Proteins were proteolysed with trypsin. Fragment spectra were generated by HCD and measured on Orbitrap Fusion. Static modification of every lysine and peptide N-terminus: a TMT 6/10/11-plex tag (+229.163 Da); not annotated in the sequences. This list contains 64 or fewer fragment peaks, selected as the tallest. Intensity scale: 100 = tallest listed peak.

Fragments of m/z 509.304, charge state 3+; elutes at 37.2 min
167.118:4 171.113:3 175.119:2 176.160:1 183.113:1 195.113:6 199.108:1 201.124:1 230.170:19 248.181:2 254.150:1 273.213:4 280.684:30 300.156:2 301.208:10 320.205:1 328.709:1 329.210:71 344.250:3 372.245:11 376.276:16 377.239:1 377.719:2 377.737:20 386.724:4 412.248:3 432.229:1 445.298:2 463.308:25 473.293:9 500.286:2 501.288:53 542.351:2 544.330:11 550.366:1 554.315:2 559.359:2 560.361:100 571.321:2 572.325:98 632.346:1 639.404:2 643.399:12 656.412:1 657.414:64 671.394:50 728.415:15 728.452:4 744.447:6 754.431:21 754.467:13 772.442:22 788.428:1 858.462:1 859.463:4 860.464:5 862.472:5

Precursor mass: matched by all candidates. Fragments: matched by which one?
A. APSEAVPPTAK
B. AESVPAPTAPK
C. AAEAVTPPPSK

The peptide is AAEAVTPPPSK (C).

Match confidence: very high, 99%
Assigned peaks:
- 167.118: internal PP-CO
- 171.113: internal AV
- 183.113: internal VT-H2O
- 195.113: internal PP
- 199.108: internal TP
- 201.124: internal VT
- 230.170: intact tag
- 273.213: a1
- 280.684: y3(2+)
- 300.156: internal EAV
- 301.208: b1
- 320.205: y4-H2O(2+)
- 329.210: y4(2+)
- 344.250: a2
- 372.245: b2
- 376.276: y1
- 377.737: y5(2+)
- 445.298: y2-H2O
- 463.308: y2
- 473.293: a3
- 501.288: b3
- 542.351: y3-H2O
- 544.330: a4
- 554.315: b4-H2O
- 560.361: y3
- 572.325: b4
- 639.404: y4-H2O
- 643.399: a5
- 657.414: y4
- 671.394: b5
- 744.447: a6
- 754.431: b6-H2O
- 754.467: y5
- 772.442: b6